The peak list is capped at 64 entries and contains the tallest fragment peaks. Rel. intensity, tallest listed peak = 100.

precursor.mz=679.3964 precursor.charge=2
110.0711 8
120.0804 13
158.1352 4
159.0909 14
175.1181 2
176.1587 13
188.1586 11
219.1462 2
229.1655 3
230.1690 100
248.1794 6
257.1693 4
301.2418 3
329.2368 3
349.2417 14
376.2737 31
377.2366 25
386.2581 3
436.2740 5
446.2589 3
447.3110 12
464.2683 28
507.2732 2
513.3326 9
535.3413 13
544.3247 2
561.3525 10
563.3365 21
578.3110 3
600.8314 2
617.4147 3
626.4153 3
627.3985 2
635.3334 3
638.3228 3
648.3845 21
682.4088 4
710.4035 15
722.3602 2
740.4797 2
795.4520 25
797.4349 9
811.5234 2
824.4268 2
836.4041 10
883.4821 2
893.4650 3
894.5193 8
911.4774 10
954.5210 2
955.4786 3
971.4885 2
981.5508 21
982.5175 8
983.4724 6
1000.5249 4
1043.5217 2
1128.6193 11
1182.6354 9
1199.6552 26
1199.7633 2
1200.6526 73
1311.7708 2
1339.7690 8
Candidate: (+229.16)-FSVFSNAK(+229.16) - 99%
Formula: C58[13C]8H102N12[15N]2O16; Calculated mass: 1356.7807 Da; Intensity explained: 60%; From protein: Uncharacterized protein (NEMVEDRAFT_v1g243682, A7S917); Taxon: Nematostella vectensis; Order not shown by the fragments: none
Annotation: y1 (376.2737), y2 (447.3110), y3 (561.3525), y4 (648.3845), y5 (795.4520), y6 (894.5193), y7 (981.5508), b1 (377.2366), b2 (464.2683), b3 (563.3365), b4 (710.4035), b5 (797.4349), b6 (911.4774), b7 (982.5175), y3-17 (544.3247), b2-18 (446.2589), b6-18 (893.4650), a1 (349.2417), a2 (436.2740), a3 (535.3413), a4 (682.4088), a6 (883.4821), a7 (954.5210), immonium F (120.0804), intact tag (230.1690)

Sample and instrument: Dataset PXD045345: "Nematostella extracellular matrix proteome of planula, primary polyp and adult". The biological source of the sample is Nematostella vectensis. Conditions of this sample: material: decellularized mesoglea (extracellular matrix). Digest: trypsin. Note that the instrument was Q Exactive.